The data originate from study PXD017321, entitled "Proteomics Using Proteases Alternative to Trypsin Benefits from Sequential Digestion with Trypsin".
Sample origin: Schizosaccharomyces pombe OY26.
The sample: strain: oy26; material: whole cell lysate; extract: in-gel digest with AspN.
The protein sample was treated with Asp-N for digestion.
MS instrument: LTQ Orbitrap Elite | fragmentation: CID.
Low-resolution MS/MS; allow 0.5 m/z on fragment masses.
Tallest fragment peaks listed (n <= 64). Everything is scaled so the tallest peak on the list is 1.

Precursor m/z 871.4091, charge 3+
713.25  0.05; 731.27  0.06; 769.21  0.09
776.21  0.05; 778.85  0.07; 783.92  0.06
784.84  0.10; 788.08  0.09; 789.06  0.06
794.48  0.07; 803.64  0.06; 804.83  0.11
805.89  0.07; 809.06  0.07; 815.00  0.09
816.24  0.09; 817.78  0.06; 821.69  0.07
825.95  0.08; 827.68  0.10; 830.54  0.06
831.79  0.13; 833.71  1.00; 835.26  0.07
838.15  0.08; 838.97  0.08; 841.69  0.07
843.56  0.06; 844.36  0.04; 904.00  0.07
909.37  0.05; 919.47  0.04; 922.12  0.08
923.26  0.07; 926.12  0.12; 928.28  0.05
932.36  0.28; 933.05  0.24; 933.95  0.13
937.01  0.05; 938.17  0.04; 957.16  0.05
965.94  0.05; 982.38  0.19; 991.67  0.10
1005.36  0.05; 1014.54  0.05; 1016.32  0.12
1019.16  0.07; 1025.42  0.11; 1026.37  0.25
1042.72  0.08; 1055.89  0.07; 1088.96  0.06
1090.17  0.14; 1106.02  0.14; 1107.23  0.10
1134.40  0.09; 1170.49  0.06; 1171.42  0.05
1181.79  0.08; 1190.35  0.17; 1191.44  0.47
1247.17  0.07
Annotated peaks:
- 919.47: y8
- 904.00: y17(2+)
- 932.36: y18(2+) +G
- 982.38: y19(2+) +V
- 1090.17: y21(2+) +ES
- 1134.40: b22(2+)
- 1025.42: b20(2+) or y20(2+)
Best hit: DGTC[Carbamidomethyl]ESVGGGFIGQEKAREAC[Carbamidomethyl]GIIT
Match confidence: 0.90
Next best: none
Precursor error: +1.8 ppm
Matched intensity: 13%
Bonds covered: 6 of 24
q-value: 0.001
Order not shown by the fragments: D1-C4, E5-S6, G9-A17, R18-G22, I23-T25